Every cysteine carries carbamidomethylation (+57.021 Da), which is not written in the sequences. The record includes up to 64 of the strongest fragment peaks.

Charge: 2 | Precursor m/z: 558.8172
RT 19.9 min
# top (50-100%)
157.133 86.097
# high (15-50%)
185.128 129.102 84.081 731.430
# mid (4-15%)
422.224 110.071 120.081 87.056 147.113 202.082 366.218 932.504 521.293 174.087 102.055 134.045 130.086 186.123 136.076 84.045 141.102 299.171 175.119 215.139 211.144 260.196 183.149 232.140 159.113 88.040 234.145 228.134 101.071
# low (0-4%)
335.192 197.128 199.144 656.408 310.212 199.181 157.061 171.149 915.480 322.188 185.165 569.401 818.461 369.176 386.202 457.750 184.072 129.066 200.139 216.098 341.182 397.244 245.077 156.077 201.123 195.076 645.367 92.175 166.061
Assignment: AINSPLVSTSK
Probability: 0.99
Mods: none
Chemical formula: C48H85N13O17
Precursor error: +1.1 ppm
Intensity explained: 72%
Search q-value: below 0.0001
Protein: Lipoprotein (VSAL_I2351, B6EJQ4)
Precursor neutral mass: 1115.620 Da
Residues the ladder does not order: A1-I2, P5-L6
Ion assignments:
147.113: y1
234.145: y2
335.192: y3
422.224: y4
521.293: y5
731.430: y7
366.218: y7²⁺
818.461: y8
932.504: y9
185.128: b2
299.171: b3
386.202: b4
129.102: y1-H2O
130.086: y1-NH3
915.480: y9-NH3
457.750: y9-H2O²⁺
369.176: b4-NH3
157.133: a2
174.087: internal NS-CO
183.149: internal PL-CO
184.072: internal NS-H2O
200.139: internal IN-CO
202.082: internal NS
211.144: internal PL
228.134: internal IN
310.212: internal PLV
397.244: internal SPLV
84.081: immonium K-NH3
86.097: immonium L/I
87.056: immonium N

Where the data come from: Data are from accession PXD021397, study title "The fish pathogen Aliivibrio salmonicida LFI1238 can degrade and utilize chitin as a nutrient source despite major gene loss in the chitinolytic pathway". The sample material stems from Aliivibrio salmonicida LFI1238. Conditions of this sample: strain: LFI1238; medium: minimal medium with 1% beta-chitin as sole carbon source; time: mid-exponential phase. Digestion protease: trypsin. Instrument: Q Exactive (fragmentation by HCD).